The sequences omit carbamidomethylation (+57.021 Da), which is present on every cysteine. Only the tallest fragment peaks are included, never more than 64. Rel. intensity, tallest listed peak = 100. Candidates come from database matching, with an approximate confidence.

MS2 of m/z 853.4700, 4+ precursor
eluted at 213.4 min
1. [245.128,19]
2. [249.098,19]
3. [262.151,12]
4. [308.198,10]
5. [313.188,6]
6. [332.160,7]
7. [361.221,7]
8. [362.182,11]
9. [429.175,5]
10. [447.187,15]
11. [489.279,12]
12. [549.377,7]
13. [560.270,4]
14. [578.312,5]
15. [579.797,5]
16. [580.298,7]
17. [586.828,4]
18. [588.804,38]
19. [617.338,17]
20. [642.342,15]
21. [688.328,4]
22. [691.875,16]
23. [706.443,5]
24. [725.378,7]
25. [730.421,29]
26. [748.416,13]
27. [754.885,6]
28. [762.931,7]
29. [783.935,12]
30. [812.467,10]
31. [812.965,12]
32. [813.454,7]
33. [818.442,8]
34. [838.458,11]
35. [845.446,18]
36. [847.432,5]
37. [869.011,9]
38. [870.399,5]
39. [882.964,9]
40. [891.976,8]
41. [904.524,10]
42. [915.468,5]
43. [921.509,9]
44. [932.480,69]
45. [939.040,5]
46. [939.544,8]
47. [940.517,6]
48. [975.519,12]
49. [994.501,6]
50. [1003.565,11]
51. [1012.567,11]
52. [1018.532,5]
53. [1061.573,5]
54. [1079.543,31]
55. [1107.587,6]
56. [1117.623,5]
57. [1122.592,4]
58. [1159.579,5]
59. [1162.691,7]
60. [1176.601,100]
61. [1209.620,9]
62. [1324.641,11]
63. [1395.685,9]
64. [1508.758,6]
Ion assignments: 262.151 (y2 +SR), 361.221 (y3 +V), 489.279 (y4 +Q), 617.338 (y5 +Q), 730.421 (y6 +L), 845.446 (y7 +D), 932.480 (y8 +S), 1079.543 (y9 +F), 1176.601 (y10 +P), 588.804 (y10 2+), 549.377 (b5), 1162.691 (b11), 762.931 (b14 2+ +PHQ), 812.467 (b15 2+ +V), 869.011 (b16 2+ +L), 904.524 (b17 2+ +A), 1012.567 (b19 2+ +SE), 1117.623 (b21 2+ +PI), 245.128 (y2-NH3), 1159.579 (y10-NH3), 579.797 (y10-H2O 2+), 580.298 (y10-NH3 2+), 939.040 (b18-H2O 2+), 1003.565 (b19-H2O 2+), 308.198 (internal LPP), 332.160 (internal PFS), 447.187 (internal PFSD), 560.270 (internal PFSDL), 688.328 (internal PFSDLQ), 812.965 (b15 2+ iso1), 939.544 (b18-H2O 2+ iso1)
Top candidate: KLPPLPSLTSQPHQVLASEPIPFSDLQQVSR via the M+1 peak, probable, 90%
Formula: C154H249N41O46
Matched intensity: 66%
Protein's organism: Homo sapiens
Observed mass: 3409.851 Da (M+1 peak)
Order not fixed by the main ion series: K1-L5, P6-Q11, P12-Q14, S18-E19, P20-I21, S30-R31

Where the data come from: The sample derives from Homo sapiens. Conditions of this sample: material: eutopic endometrial stromal cells; clinical group: control (no endometriosis); method: SILAC spike-in standard, Q Exactive LC-MS/MS. Digest: trypsin. Fragmentation | HCD.